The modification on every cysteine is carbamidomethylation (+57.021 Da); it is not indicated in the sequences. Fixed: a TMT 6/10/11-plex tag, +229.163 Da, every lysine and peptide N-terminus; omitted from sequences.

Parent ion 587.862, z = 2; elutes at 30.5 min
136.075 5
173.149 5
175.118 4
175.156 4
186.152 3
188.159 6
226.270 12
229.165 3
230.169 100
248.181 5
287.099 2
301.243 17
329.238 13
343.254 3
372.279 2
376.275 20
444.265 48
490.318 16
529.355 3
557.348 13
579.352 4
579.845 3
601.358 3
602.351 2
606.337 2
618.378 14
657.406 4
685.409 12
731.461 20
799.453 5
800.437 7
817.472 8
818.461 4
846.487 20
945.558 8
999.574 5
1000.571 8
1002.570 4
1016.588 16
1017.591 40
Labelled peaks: 230.169 -> cleaved tag | 301.243 -> a1 | 329.238 -> b1 | 376.275 -> y1 | 444.265 -> b2 | 490.318 -> y3 | 529.355 -> a3 | 557.348 -> b3 | 579.352 -> parent-NH3++ | 618.378 -> y4 | 685.409 -> b4 | 731.461 -> y5 | 799.453 -> b6 | 846.487 -> y6
Candidate: VN[Deamidated]IQGGK - 0.99
Molecular formula: C46[13C]8H93N11[15N]2O15; Theoretical neutral mass: 1173.7123 Da; Matched intensity: 65%; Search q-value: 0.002; Source protein: Band 4.1-like protein 4B (EPB41L4B, Q9H329); Residues: 623-629; Organism: Homo sapiens; Neutral mass: 1173.709 Da; Residues the ladder does not order: none

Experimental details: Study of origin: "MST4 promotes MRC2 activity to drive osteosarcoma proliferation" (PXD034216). This one is from Homo sapiens. Sample conditions: strain: SaOS-2; material: osteosarcoma cells; tmt mix: MST4 overexpression and empty vector control, three replicates each. Proteins were cut into peptides with trypsin. Fragmentation was carried out by HCD, with Orbitrap Fusion as the instrument.